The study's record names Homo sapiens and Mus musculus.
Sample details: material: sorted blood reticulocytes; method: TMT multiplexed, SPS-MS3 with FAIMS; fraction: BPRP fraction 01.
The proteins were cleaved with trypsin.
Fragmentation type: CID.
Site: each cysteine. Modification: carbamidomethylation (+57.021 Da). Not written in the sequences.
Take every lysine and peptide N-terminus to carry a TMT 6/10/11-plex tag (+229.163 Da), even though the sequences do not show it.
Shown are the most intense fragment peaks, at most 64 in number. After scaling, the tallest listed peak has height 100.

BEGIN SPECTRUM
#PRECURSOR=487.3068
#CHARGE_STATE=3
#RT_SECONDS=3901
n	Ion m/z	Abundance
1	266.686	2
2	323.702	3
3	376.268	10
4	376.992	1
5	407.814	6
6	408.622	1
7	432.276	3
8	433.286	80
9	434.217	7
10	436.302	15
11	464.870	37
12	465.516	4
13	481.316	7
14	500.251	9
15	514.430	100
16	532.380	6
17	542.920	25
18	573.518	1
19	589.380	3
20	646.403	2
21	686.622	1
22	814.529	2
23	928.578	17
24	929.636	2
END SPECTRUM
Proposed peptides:
- LVMLGAGGVGK 99%
PTMs: only the fixed ones; Elemental formula: C60[13C]8H120N14[15N]2O16S; Theoretical neutral mass: 1458.8998 Da; Mass error: -0.8 ppm; Share of listed intensity explained: 38%; Bonds covered: 5 of 10; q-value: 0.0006; Precursor neutral mass: 1458.899 Da
Matched peaks: y3^2 = 266.686, y5^2 = 323.702, y1 = 376.268, y2 = 433.286, precursor-H2O^3 = 481.316, y3 = 532.380, y4 = 589.380, y5 = 646.403, b6 = 814.529, b8 = 928.578